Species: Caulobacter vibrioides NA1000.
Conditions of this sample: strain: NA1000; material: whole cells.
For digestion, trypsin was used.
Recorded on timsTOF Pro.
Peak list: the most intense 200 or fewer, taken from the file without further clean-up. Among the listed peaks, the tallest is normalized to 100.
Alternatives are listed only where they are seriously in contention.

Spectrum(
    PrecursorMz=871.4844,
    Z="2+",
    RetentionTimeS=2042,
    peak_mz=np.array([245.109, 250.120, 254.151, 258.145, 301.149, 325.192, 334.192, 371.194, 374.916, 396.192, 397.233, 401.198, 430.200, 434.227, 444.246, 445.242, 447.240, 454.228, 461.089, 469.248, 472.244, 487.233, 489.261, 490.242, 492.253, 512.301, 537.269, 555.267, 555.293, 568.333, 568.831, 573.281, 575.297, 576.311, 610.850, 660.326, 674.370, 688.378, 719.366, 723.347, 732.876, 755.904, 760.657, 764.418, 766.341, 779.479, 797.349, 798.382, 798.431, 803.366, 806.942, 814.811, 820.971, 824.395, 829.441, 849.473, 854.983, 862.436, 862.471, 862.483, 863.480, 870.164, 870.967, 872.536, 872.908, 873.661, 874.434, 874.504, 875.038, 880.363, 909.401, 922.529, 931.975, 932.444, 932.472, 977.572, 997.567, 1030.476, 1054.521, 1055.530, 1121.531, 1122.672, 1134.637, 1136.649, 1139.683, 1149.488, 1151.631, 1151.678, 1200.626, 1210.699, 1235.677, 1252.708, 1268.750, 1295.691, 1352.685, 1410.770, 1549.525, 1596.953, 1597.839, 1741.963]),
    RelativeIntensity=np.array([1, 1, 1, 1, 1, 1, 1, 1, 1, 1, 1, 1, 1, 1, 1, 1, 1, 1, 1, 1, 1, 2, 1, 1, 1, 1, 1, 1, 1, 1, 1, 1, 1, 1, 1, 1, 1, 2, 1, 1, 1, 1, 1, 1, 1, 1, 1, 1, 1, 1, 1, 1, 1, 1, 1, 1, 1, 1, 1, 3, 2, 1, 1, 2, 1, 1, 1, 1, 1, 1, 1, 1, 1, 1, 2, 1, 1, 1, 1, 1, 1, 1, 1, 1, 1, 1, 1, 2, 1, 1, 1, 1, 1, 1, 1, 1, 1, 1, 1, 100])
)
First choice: TLSSTTPRPLIAGNWK, 60%
Observed mass: 1740.954 Da
Fragment annotation: 371.194 b4-H2O, 430.200 y3-NH3, 447.240 y3, 472.244 b5-H2O, 487.233 y4-NH3, 490.242 b5, 573.281 b6-H2O, 575.297 y5, 610.850 b12-H2O²⁺, 688.378 y6, 755.904 y14-NH3²⁺, 764.418 y14²⁺, 798.431 b15²⁺, 820.971 y15²⁺, 862.483 parent-H2O²⁺, 1134.637 y10-NH3, 1151.678 y10, 1235.677 y11-NH3, 1252.708 y11, 1741.963 parent